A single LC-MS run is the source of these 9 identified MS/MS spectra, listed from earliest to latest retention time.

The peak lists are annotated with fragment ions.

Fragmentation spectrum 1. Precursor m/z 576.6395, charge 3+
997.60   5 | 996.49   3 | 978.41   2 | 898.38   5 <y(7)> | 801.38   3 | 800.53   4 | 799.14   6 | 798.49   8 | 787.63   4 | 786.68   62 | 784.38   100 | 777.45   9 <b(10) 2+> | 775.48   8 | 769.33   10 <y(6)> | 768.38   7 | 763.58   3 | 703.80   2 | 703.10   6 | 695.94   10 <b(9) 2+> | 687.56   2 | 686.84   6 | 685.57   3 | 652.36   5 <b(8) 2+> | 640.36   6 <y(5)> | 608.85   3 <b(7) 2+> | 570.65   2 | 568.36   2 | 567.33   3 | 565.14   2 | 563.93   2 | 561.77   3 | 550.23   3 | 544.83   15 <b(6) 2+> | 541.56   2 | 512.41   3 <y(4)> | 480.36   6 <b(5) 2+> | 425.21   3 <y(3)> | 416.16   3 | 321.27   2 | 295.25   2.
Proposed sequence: [TMTpro]-RQLQEEQSSYR (0.99)
Mods: a TMTpro tag on the N-terminus
Precursor mass error: +2.5 ppm
Order not fixed by the main ion series: R1-Q4

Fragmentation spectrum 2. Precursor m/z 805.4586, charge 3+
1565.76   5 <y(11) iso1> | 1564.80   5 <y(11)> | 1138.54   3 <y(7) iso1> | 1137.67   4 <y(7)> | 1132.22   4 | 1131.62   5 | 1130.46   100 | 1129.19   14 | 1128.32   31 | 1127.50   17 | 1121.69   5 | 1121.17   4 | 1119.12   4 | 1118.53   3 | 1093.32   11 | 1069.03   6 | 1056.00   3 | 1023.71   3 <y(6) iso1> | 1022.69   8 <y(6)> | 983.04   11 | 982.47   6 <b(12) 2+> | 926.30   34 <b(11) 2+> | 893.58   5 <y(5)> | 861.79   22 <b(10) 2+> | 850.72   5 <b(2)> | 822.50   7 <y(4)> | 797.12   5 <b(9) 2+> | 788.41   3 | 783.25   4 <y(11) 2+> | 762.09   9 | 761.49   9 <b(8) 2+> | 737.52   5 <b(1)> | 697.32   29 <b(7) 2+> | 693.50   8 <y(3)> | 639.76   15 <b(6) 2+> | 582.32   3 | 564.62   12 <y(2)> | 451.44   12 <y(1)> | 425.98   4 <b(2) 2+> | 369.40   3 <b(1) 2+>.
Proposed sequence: [TMTpro]-K[TMTpro]LPSQDDEAEELK[TMTpro] (0.99)
Mods: a TMTpro tag on the N-terminus, a TMTpro tag on K1 and a TMTpro tag on K13
Precursor mass error: +0.7 ppm
Order not fixed by the main ion series: P3-D6

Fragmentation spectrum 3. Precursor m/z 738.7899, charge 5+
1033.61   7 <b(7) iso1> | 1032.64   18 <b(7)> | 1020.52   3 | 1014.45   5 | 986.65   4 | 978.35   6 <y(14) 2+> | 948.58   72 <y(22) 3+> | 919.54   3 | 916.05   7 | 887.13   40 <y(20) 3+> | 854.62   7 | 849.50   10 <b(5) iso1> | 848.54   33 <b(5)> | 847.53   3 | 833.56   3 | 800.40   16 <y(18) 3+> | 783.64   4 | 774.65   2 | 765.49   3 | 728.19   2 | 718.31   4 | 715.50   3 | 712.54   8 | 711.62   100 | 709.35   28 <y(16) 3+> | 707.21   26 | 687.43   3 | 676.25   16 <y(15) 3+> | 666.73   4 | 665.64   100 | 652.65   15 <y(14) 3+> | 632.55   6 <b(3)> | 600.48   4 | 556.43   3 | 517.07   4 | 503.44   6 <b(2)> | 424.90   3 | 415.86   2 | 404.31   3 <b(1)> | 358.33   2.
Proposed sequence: [TMTpro]-VVETDPSPYC[Carbamidomethyl]IVAPDTVIHC[Carbamidomethyl]EGEPIK[TMTpro]R (0.99)
Mods: a TMTpro tag on the N-terminus, carbamidomethylation on C10, carbamidomethylation on C20 and a TMTpro tag on K26
Precursor mass error: +1.1 ppm
Order not fixed by the main ion series: T4-D5, P6-S7, P8-Y9, C10-I11, P14-R27

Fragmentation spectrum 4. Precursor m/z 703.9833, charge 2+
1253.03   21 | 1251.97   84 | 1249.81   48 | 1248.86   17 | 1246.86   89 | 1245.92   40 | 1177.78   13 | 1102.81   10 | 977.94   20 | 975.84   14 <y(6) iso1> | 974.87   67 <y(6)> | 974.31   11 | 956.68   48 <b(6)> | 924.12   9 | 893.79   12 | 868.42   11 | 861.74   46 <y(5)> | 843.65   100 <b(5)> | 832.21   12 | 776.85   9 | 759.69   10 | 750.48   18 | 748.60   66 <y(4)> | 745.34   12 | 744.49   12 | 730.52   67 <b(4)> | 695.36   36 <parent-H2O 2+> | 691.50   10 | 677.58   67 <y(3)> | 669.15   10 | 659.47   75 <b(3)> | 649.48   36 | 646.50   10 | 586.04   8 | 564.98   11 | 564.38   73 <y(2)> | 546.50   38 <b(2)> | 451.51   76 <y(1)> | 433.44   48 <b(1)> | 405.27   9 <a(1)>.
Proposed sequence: [TMTpro]-QLLAILK[TMTpro] (0.95)
Mods: a TMTpro tag on the N-terminus and a TMTpro tag on K7
Precursor mass error: +0.2 ppm
Order not fixed by the main ion series: none

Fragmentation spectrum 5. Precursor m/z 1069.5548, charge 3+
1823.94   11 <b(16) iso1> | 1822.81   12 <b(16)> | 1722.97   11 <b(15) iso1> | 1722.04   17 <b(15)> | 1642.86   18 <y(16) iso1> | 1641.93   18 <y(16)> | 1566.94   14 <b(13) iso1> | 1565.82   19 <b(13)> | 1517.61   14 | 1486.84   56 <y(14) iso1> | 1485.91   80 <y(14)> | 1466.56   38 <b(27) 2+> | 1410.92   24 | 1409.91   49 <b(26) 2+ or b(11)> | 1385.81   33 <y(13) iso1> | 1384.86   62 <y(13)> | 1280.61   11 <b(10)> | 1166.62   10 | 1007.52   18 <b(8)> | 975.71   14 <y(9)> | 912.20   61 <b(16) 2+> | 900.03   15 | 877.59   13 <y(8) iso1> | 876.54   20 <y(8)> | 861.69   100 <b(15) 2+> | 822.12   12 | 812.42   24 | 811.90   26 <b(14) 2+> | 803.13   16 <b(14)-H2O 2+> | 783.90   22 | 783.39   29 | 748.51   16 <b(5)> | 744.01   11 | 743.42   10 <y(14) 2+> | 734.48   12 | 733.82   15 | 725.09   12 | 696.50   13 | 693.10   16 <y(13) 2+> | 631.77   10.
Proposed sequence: [TMTpro]-SVGAEDGSSWEGVGVTPNVVVSSELALTR (0.90)
Mods: a TMTpro tag on the N-terminus
Precursor mass error: -0.1 ppm
Order not fixed by the main ion series: S1-E5, D6-S8, S9-W10, E11-V13, P17-V20, S22-L27, T28-R29

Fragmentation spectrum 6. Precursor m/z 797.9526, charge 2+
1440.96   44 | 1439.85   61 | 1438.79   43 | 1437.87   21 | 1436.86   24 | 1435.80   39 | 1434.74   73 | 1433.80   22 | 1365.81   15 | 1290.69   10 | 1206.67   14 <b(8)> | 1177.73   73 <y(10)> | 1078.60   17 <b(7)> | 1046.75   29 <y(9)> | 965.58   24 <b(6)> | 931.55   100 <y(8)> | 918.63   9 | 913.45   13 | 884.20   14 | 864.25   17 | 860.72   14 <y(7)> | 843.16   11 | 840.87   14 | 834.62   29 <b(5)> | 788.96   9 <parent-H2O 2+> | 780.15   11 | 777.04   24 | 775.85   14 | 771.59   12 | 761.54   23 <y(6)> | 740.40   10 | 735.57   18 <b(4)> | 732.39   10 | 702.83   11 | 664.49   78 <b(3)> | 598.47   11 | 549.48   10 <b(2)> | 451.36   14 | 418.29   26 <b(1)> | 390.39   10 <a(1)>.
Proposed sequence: [TMTpro]-LMDAVMLQLTR (0.99)
Mods: a TMTpro tag on the N-terminus
Precursor mass error: -0.0 ppm
Order not fixed by the main ion series: L9-R11

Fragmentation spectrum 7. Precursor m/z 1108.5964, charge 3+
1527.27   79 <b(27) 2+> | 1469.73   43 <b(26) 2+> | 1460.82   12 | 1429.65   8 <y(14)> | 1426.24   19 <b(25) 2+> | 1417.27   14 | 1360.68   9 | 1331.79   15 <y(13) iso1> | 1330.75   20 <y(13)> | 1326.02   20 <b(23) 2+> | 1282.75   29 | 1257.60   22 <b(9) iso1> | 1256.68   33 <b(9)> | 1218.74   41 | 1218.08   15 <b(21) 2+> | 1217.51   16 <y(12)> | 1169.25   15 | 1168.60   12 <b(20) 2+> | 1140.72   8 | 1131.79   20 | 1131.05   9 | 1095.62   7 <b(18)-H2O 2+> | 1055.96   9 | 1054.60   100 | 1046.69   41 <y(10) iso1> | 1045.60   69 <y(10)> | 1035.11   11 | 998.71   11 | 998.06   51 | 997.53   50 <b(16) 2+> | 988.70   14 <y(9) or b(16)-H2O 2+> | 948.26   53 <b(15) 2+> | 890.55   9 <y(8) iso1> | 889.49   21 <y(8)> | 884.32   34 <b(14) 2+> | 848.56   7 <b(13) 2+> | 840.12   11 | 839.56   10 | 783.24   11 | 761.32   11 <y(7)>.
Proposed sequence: [TMTpro]-SHEILGISDPQTLAQVLTAGVQSSLSDPR (0.99)
Mods: a TMTpro tag on the N-terminus
Precursor mass error: -0.6 ppm
Order not fixed by the main ion series: S1-D9, P10-L13, T18-A19, S24-L25, P28-R29

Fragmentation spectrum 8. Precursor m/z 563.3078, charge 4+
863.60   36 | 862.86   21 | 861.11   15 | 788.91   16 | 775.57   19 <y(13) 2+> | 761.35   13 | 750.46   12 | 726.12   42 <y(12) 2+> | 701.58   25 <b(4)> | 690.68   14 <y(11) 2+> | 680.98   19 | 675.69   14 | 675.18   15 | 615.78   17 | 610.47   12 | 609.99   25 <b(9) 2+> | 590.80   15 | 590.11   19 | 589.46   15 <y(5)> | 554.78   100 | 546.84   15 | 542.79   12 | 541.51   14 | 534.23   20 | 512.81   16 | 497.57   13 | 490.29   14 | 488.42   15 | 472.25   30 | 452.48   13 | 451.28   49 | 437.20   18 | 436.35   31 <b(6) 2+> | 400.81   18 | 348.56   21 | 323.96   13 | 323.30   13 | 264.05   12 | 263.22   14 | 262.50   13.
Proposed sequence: [TMTpro]-VALLVAAEFWEQGDLER (0.90)
Mods: a TMTpro tag on the N-terminus
Precursor mass error: +0.2 ppm
Order not fixed by the main ion series: V1-L4, A7-F9, W10-Q12, G13-R17

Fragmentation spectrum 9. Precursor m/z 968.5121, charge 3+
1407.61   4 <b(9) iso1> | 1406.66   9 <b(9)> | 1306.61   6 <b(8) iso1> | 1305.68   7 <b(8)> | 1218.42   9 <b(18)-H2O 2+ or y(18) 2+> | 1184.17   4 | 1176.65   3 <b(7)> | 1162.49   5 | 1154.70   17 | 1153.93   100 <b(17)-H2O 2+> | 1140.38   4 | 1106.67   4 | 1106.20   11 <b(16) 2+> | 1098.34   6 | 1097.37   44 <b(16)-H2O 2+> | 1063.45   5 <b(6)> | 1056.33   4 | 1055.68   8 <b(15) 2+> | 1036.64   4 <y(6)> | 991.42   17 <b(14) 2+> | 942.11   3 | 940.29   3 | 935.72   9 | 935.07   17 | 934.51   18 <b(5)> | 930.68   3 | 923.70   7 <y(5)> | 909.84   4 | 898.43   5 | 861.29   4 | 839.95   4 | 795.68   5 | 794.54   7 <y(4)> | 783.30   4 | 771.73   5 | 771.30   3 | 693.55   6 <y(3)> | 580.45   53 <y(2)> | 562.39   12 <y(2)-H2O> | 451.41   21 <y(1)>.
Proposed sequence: [TMTpro]-YGFVYELETGEQFLETIEK[TMTpro] (0.99)
Mods: a TMTpro tag on the N-terminus and a TMTpro tag on K19
Precursor mass error: +0.3 ppm
Order not fixed by the main ion series: Y1-Y5, G10-F13

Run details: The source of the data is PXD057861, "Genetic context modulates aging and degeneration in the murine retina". Sample source (organism): Mus musculus. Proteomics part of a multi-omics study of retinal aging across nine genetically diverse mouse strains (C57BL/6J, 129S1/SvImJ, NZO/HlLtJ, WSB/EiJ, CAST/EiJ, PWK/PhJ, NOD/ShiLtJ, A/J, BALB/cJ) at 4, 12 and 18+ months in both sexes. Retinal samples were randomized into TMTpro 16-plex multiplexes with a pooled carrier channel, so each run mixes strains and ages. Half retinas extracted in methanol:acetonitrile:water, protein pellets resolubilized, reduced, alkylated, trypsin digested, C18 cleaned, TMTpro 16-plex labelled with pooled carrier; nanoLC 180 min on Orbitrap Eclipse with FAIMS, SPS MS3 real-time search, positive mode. Peptides were produced with trypsin as the protease. Spectra were acquired by CID fragmentation; the instrument was Orbitrap Eclipse. The fragment scans are low resolution (about ±0.5 m/z).